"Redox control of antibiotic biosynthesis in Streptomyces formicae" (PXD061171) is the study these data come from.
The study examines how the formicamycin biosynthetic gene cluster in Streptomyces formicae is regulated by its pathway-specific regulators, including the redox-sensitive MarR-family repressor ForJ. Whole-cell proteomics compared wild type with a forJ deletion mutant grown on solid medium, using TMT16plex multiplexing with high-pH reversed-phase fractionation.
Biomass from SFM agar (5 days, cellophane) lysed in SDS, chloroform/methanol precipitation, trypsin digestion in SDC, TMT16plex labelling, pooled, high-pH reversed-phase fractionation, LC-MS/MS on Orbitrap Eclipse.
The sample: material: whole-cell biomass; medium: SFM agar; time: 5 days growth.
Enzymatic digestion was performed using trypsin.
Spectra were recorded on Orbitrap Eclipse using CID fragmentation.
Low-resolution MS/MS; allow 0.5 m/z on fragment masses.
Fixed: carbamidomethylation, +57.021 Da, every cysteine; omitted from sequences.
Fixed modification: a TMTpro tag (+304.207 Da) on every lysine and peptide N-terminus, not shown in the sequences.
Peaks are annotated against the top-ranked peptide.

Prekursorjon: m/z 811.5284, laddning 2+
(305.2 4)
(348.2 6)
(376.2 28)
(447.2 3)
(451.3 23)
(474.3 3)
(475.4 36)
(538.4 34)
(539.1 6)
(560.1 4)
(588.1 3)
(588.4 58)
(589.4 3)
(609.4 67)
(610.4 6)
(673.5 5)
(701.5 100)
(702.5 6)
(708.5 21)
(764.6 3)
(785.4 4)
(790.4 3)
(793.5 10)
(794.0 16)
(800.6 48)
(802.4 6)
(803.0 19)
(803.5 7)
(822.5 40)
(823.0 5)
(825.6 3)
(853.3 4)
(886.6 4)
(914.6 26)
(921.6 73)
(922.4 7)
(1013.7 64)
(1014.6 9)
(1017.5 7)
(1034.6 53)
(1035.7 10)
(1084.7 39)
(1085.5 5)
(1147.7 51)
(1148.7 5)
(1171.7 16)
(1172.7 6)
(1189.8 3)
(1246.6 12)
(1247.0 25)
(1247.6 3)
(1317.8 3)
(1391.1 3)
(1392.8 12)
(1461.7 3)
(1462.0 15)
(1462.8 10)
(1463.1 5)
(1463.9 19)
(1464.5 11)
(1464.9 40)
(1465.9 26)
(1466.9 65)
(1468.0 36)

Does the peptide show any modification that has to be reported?
The answer is no.

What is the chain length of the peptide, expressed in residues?
Number of residues: 10.

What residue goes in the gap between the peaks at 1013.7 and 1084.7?
Peak-to-peak difference 71.0; matches alanine (A), residue mass 71.0.

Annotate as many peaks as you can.
| m/z | ion |
|---|---|
| 451.3 | y1 +K |
| 538.4 | y2 +S |
| 609.4 | y3 +A |
| 708.5 | y4 +V |
| 822.5 | y5 +N |
| 921.6 | y6 +V |
| 1034.6 | y7 +I |
| 1147.7 | y8 +L |
| 1247.0 | y9 +V |
| 376.2 | b1 +A |
| 475.4 | b2 +V |
| 588.4 | b3 +L |
| 701.5 | b4 +I |
| 800.6 | b5 +V |
| 914.6 | b6 +N |
| 1013.7 | b7 +V |
| 1084.7 | b8 +A |
| 1171.7 | b9 +S |
| 348.2 | a1 |
| 447.2 | a2 |
| 673.5 | a4 |
| 886.6 | a6 |
| 589.4 | b3 iso1 |
| 610.4 | y3 iso1 |
| 702.5 | b4 iso1 |
| 922.4 | y6 iso1 |
| 1014.6 | b7 iso1 |
| 1035.7 | y7 iso1 |
| 1085.5 | b8 iso1 |
| 1148.7 | y8 iso1 |
| 1172.7 | b9 iso1 |

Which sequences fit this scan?
AVLIVNVASK (prob. 85%) or AVLLVNVASK (prob. 15%)
Leucine and isoleucine cannot be told apart here.

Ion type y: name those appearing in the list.
y1, y2, y3, y4, y5, y6, y7, y8 and y9.

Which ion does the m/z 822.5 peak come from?
The peak at m/z 822.5 is y5: the last 5 residues (NVASK), charge 1+.

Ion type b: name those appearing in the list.
b1, b2, b3, b4, b5, b6, b7, b8 and b9.

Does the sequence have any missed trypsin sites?
Count: 0.